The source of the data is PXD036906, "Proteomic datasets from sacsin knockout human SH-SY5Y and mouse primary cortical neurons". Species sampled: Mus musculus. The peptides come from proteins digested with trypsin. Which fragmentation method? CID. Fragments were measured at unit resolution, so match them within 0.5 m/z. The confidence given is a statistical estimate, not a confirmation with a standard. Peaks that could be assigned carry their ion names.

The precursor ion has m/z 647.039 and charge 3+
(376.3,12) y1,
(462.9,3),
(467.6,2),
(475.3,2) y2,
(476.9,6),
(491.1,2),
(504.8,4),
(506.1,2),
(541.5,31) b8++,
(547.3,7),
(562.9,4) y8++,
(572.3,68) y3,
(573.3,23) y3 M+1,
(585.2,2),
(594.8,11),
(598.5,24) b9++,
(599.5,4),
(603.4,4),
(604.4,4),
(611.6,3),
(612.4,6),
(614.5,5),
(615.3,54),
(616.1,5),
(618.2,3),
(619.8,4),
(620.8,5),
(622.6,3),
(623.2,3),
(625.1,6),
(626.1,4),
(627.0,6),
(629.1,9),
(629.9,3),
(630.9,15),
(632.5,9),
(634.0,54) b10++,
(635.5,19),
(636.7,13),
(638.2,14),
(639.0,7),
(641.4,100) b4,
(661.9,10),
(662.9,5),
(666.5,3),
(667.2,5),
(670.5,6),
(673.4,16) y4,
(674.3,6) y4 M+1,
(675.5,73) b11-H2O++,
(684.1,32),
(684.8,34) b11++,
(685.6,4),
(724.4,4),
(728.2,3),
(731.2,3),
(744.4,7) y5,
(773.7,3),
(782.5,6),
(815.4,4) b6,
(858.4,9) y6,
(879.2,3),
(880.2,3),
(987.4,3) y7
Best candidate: (tmt)-QLGISSHENATPVK(tmt)
Confidence in the match: 99%
Modifications: a TMT 6/10/11-plex tag on the N-terminus and a TMT 6/10/11-plex tag on K14
Formula: C79[13C]8H145N21[15N]2O26
Theoretical neutral mass: 1938.0940 Da
Matched intensity: 58%
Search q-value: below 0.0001
From protein: WD repeat and FYVE domain-containing protein 3 (Wdfy3, Q6VNB8)